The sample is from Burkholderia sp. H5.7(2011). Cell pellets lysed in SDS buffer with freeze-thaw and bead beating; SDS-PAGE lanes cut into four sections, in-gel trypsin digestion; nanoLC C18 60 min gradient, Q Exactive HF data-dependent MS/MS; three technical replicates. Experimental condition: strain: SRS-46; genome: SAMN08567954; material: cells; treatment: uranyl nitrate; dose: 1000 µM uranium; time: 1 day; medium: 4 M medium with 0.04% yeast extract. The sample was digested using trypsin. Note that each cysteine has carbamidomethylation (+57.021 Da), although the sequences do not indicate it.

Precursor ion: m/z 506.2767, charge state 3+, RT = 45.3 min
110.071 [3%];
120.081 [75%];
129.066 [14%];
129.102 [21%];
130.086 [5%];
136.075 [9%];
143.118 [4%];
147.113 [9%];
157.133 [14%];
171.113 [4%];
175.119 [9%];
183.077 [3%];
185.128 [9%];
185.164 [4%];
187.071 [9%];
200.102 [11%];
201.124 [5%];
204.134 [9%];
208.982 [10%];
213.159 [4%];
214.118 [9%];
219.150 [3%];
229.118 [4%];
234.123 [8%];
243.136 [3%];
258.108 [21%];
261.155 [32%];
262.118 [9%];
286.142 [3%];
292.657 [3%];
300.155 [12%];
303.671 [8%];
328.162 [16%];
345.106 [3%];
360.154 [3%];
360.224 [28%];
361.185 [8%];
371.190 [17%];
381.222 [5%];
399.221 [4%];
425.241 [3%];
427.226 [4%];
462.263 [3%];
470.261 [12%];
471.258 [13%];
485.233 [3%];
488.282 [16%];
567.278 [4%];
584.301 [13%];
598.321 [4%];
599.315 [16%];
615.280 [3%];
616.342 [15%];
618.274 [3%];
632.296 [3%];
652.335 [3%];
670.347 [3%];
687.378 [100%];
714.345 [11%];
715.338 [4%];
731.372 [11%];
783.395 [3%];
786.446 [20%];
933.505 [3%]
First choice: AGELVNFVAQQVGGK (very strong)
PTMs: none; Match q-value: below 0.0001; Precursor neutral mass: 1515.808 Da; Order not fixed by the main ion series: A1-G2
Fragment assignments:
y1 +K: 147.113
y2 +G: 204.134
y3 +G: 261.155
y4 +V: 360.224
y5 +Q: 488.282
y6 +Q: 616.342
y7 +A: 687.378
y8 +V: 786.446
y9 +F: 933.505
b2 +AG: 129.066
b3 +E: 258.108
b4 +L: 371.190
b5 +V: 470.261
b6 +N: 584.301
b7 +F: 731.372
y1-H2O: 129.102
y1-NH3: 130.086
y5-NH3: 471.258
y6-NH3: 599.315
y7-NH3: 670.347
b6-NH3: 567.278
b7-NH3: 714.345
int VA-CO: 143.118
int VA: 171.113
int LV-CO: 185.164
int GE: 187.071
int AQ: 200.102
int LV: 213.159
int VN: 214.118
int NF-CO: 234.123
int EL: 243.136
int NF: 262.118
int GEL: 300.155
int AQQ: 328.162
int VNF: 361.185
int GELV: 399.221
int VAQQ: 427.226
imm(F): 120.081